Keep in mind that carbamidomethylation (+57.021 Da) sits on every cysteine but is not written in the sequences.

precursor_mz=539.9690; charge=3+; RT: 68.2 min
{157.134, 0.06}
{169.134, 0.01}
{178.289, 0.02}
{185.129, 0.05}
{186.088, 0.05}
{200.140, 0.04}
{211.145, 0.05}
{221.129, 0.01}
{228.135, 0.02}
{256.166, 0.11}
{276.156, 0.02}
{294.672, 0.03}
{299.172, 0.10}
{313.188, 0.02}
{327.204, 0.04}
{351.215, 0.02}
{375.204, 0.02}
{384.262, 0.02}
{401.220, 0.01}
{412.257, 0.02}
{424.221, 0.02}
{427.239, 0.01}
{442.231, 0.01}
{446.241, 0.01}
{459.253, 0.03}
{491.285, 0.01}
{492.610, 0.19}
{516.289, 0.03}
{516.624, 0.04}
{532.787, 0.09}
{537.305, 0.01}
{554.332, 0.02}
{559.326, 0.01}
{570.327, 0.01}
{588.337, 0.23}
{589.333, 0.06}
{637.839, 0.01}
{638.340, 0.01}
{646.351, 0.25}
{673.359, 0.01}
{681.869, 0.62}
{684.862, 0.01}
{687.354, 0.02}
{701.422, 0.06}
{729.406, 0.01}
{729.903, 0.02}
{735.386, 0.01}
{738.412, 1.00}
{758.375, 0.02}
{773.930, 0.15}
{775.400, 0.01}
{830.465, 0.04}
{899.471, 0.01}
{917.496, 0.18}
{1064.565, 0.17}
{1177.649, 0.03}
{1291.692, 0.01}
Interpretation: AALANLFSELPSKEK (likely); alternatively AALANIFSELPSKEK (unlikely)
These differ only by I and L, which have the same mass.
Annotated peaks under the best match:
* 276.156 = y2
* 491.285 = y4
* 588.337 = y5
* 294.672 = y5^2+
* 701.422 = y6
* 351.215 = y6^2+
* 830.465 = y7
* 917.496 = y8
* 459.253 = y8^2+
* 1064.565 = y9
* 532.787 = y9^2+
* 1177.649 = y10
* 589.333 = y10^2+
* 1291.692 = y11
* 646.351 = y11^2+
* 681.869 = y12^2+
* 738.412 = y13^2+
* 492.610 = y13^3+
* 773.930 = y14^2+
* 516.289 = y14^3+
* 256.166 = b3
* 327.204 = b4
* 554.332 = b6
* 570.327 = y5-H2O
* 637.839 = y11-NH3^2+
* 673.359 = y12-NH3^2+
* 729.406 = y13-H2O^2+
* 729.903 = y13-NH3^2+
* 424.221 = b5-NH3
* 537.305 = b6-NH3
* 899.471 = b9-H2O
* 157.134 = internal AL-CO
* 185.129 = internal AL
* 186.088 = internal AN
* 200.140 = internal NL-CO
* 211.145 = internal LP
* 228.135 = internal NL
* 299.172 = internal LAN
* 313.188 = internal PSK
* 375.204 = internal NLF
* 412.257 = internal LANL
* 442.231 = internal PSKE
* 446.241 = internal ANLF
* 516.624 = y14^3+ isotope
* 638.340 = y11-NH3^2+ isotope

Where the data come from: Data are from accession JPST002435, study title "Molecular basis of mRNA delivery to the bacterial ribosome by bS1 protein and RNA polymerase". This one is from Escherichia coli. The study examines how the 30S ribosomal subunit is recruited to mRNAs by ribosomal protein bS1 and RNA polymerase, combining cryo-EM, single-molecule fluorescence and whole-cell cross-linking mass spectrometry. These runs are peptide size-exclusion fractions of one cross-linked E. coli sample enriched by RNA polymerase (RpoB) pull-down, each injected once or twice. Conditions of this sample: fraction: peptide SEC fraction 10. Cleavage enzyme: trypsin. The spectra come from Orbitrap Fusion Lumos, and fragmentation was by HCD.